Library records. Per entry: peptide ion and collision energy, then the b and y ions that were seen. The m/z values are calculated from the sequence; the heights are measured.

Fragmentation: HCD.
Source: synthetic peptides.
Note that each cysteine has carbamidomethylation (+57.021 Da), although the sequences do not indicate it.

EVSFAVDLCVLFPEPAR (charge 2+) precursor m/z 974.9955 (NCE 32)
```
1486.772 = 370 = y13
1415.735 = 566 = y12
1316.667 = 1000 = y11
1201.640 = 455 = y10
1088.556 = 806 = y9
928.525 = 466 = y8
829.457 = 615 = y7
716.373 = 743 = y6
633.324 = 151 = b6
569.304 = 699 = y5
534.256 = 156 = b5
472.251 = 108 = y4
343.209 = 454 = y3
175.119 = 161 = y1
```

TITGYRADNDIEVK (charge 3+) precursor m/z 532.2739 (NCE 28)
```
1107.506 = 4 = b10
903.442 = 3 = y8
747.383 = 28 = y13++
717.378 = 11 = y6
690.841 = 1000 = y12++
640.318 = 96 = y11++
611.807 = 10 = y10++
603.335 = 3 = y5
554.257 = 3 = b10++
530.275 = 4 = y9++
488.308 = 36 = y4
375.224 = 15 = y3
316.187 = 9 = b3
246.181 = 95 = y2
215.139 = 107 = b2
147.113 = 56 = y1
```

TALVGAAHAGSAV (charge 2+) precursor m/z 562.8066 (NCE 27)
```
1023.558 = 12 = y12
1007.527 = 20 = b12
952.521 = 160 = y11
936.490 = 24 = b11
849.458 = 13 = b10
839.437 = 475 = y10
792.436 = 8 = b9
740.369 = 1000 = y9
721.399 = 9 = b8
683.347 = 87 = y8
612.310 = 83 = y7
584.340 = 5 = b7
541.273 = 64 = y6
513.303 = 11 = b6
512.283 = 4 = y12++
504.267 = 7 = b12++
476.764 = 97 = y11++
468.749 = 21 = b11++
442.266 = 16 = b5
425.233 = 2 = b10++
420.222 = 40 = y10++
404.214 = 22 = y5
385.245 = 156 = b4
370.688 = 5 = y9++
333.177 = 3 = y4
286.176 = 881 = b3
276.155 = 7 = y3
189.123 = 42 = y2
173.092 = 579 = b2
118.086 = 42 = y1
```

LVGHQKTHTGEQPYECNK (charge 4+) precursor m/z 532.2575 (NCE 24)
```
810.345 = 237 = y6
788.897 = 33 = b14++
713.292 = 140 = y5
658.839 = 1000 = b12++
638.623 = 67 = y16+++
594.810 = 168 = b11++
550.229 = 418 = y4
471.913 = 26 = b13+++
439.562 = 224 = b12+++
421.186 = 94 = y3
407.240 = 14 = b4
405.676 = 441 = y6++
396.876 = 22 = b11+++
261.156 = 18 = y2
213.160 = 29 = b2
147.113 = 8 = y1
```

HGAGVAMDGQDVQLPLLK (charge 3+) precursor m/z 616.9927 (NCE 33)
```
1379.637 = 12 = b14
1266.553 = 43 = b13
1225.679 = 30 = y11
1138.495 = 50 = b12
1110.652 = 24 = y10
1053.630 = 31 = y9
1039.426 = 309 = b11
925.572 = 316 = y8
924.399 = 77 = b10
810.545 = 200 = y7
796.341 = 90 = b9
739.319 = 309 = b8
711.476 = 344 = y6
624.292 = 375 = b7
583.418 = 300 = y5
520.217 = 44 = b11++
493.252 = 908 = b6
470.334 = 1000 = y4
462.703 = 8 = b10++
422.215 = 420 = b5
398.674 = 15 = b9++
373.281 = 57 = y3
370.163 = 14 = b8++
323.146 = 71 = b4
312.650 = 29 = b7++
266.125 = 47 = b3
260.197 = 212 = y2
247.130 = 11 = b6++
235.670 = 11 = y4++
195.088 = 87 = b2
147.113 = 152 = y1
```

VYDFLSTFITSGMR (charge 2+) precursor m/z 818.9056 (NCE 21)
```
1462.692 = 23 = b13
1374.672 = 349 = y12
1259.645 = 148 = y11
1187.598 = 22 = b10
1112.577 = 396 = y10
1086.551 = 70 = b9
999.493 = 1000 = y9
973.467 = 57 = b8
912.461 = 336 = y8
826.398 = 23 = b7
811.413 = 319 = y7
769.371 = 38 = y13++
725.350 = 71 = b6
687.840 = 31 = y12++
664.345 = 307 = y6
638.318 = 324 = b5
630.326 = 26 = y11++
551.261 = 316 = y5
525.234 = 197 = b4
450.213 = 119 = y4
378.166 = 289 = b3
363.181 = 93 = y3
306.159 = 28 = y2
263.139 = 145 = b2
175.119 = 33 = y1
```

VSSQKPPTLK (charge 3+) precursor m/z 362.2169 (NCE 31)
```
898.536 = 3 = y8
825.446 = 51 = b8
811.504 = 25 = y7
724.399 = 2 = b7
683.445 = 182 = y6
627.346 = 3 = b6
555.350 = 1000 = y5
493.287 = 69 = y9++
469.769 = 7 = b9++
458.297 = 196 = y4
449.771 = 46 = y8++
406.255 = 18 = y7++
361.245 = 49 = y3
342.226 = 17 = y6++
314.177 = 7 = b6++
278.179 = 29 = y5++
260.197 = 100 = y2
229.652 = 3 = y4++
187.108 = 78 = b2
147.113 = 324 = y1
```

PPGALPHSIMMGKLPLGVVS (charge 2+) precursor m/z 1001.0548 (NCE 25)
```
1565.854 = 164 = y15
1430.765 = 508 = b14
1331.743 = 40 = y13
1317.681 = 199 = b13
1189.586 = 90 = b12
1132.564 = 189 = b11
1131.626 = 49 = y11
952.528 = 116 = y19++
948.534 = 958 = b19++
904.002 = 95 = y18++
898.999 = 1000 = b18++
870.483 = 159 = b9
849.465 = 137 = b17++
820.954 = 293 = b16++
783.431 = 72 = y15++
764.412 = 109 = b15++
757.399 = 88 = b8
715.886 = 263 = b14++
684.429 = 154 = y7
670.367 = 99 = b7
659.344 = 100 = b13++
571.345 = 820 = y6
436.255 = 448 = b5
323.171 = 99 = b4
252.134 = 33 = b3
205.118 = 30 = y2
```

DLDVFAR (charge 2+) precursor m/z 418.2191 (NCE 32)
```
720.404 = 4 = y6
607.320 = 1000 = y5
492.293 = 435 = y4
443.214 = 3 = b4
393.224 = 312 = y3
344.145 = 120 = b3
246.650 = 2 = y4++
246.156 = 75 = y2
229.118 = 194 = b2
175.119 = 208 = y1
```

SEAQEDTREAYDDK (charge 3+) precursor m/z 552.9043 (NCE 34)
```
1241.528 = 44 = y10
997.458 = 63 = y8
785.337 = 71 = y13++
740.310 = 33 = y6
720.815 = 1000 = y12++
685.297 = 230 = y11++
621.268 = 278 = y10++
556.746 = 74 = y9++
540.230 = 41 = y4
499.233 = 263 = y8++
377.167 = 71 = y3
288.119 = 107 = b3
262.140 = 448 = y2
217.082 = 509 = b2
189.087 = 607 = y3++
147.113 = 233 = y1
```